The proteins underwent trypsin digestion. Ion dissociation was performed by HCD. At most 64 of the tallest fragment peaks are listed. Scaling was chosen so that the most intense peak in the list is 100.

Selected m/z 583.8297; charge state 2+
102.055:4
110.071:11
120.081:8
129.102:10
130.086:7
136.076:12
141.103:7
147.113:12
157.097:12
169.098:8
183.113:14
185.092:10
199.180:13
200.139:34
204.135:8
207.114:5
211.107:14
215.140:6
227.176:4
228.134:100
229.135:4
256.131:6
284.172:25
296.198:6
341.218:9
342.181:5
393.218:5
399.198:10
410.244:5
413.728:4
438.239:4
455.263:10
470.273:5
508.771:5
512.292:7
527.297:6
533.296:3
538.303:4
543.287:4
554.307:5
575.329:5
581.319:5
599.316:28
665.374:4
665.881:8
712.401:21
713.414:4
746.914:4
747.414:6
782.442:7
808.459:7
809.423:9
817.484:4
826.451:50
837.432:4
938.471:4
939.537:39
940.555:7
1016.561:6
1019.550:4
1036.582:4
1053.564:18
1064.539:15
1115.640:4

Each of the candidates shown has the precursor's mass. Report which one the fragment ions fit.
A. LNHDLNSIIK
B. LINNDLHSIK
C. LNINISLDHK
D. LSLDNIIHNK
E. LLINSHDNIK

LNINISLDHK (C).

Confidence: 0.99
Peak annotations:
Imm-H 110.071
y1-H2O 129.102
y1-NH3 130.086
y1 147.113
a2 200.139
b2-NH3 211.107
b2 228.134
y2 284.172
b3 341.218
int NIN 342.181
y3 399.198
y7^2 413.728
b4-NH3 438.239
b4 455.263
y8^2 470.273
y4 512.292
y9^2 527.297
y5 599.316
y6 712.401
y7-NH3 809.423
y7 826.451
y8 939.537
y9 1053.564